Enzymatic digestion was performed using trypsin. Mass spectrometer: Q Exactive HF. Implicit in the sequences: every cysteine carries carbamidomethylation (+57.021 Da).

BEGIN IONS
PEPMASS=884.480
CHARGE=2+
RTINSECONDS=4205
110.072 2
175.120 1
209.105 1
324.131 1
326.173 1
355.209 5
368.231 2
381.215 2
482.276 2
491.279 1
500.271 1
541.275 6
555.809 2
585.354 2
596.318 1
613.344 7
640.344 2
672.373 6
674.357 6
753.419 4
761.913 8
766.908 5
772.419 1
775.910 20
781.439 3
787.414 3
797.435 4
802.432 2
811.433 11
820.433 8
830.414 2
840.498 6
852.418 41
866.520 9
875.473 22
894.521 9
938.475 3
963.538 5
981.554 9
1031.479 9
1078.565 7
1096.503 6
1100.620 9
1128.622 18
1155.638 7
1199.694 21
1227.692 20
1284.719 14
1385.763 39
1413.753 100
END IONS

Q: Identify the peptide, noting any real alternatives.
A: RLTNQPALSFVGEHAK
Posterior probability: 0.99

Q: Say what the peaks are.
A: imm(H) (110.07), internal HA (209.11), internal GEH (324.13), y3 (355.21), b9-18^2+ (482.28), b9^2+ (491.28), y5 (541.28), b10-18^2+ (555.81), a5 (585.35), b5-17 (596.32), b5 (613.34), y6 (640.34), b14-18^2+ (766.91), b14^2+ (775.91), b7 (781.44), y7 (787.41), y15-18^2+ (797.44), b15-18^2+ (802.43), b15^2+ (811.43), a8 (866.52), parent-18^2+ (875.47), b8 (894.52), b9-18 (963.54), b9 (981.55), a10 (1100.62), b10 (1128.62), a11 (1199.69), b11 (1227.69), b12 (1284.72), a13 (1385.76), b13 (1413.75)